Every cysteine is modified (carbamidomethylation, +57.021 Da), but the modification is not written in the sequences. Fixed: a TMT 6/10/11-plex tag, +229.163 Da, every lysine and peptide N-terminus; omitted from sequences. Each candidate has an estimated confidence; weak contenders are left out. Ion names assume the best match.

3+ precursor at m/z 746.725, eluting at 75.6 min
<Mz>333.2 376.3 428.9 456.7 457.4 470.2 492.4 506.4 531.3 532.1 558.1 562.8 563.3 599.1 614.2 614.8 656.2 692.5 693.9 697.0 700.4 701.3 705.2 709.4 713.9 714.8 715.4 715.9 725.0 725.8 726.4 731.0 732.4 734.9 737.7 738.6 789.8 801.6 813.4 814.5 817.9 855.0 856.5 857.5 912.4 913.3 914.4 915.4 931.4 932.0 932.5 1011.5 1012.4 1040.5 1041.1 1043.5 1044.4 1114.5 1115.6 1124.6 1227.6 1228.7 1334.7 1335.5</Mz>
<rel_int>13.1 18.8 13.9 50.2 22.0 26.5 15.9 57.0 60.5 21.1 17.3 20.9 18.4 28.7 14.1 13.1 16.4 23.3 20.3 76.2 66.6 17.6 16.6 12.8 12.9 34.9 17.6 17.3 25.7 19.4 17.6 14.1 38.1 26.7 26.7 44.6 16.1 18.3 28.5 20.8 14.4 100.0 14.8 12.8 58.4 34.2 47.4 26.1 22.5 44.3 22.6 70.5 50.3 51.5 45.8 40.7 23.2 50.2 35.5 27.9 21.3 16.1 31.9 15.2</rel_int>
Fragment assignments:
  333.2 y3
  470.2 y4
  531.3 b3
  532.1 b3 isotope
  558.1 y10²⁺
  562.8 b9²⁺
  614.2 y11²⁺
  692.5 y13²⁺
  700.4 y6
  701.3 y6 isotope
  813.4 y7
  912.4 b7
  913.3 b7 isotope
  914.4 y8
  915.4 y8 isotope
  931.4 y18-H2O²⁺
  1011.5 b8
  1012.4 b8 isotope
  1043.5 y9
  1044.4 y9 isotope
  1114.5 y10
  1115.6 y10 isotope
  1124.6 b9
  1227.6 y11
  1228.7 y11 isotope
Suggested sequence: EGDPNLGVIAETLTEHGTR (confident, 99%)
Modified residues: only the fixed ones
Backbone bonds with an ion: 11 of 18
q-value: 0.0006
Protein: Glutathione synthetase (gshB, P58578)
Protein's organism: Escherichia coli

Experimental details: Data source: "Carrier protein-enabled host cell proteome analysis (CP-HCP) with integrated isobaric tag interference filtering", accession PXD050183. The sample under study is from Escherichia coli. Experimental condition: strain: DH5-alpha; material: cell lysate digest; medium: LB broth. Protease for the digest: trypsin. Setup: Orbitrap Fusion, CID. Fragment tolerance: 0.5 m/z.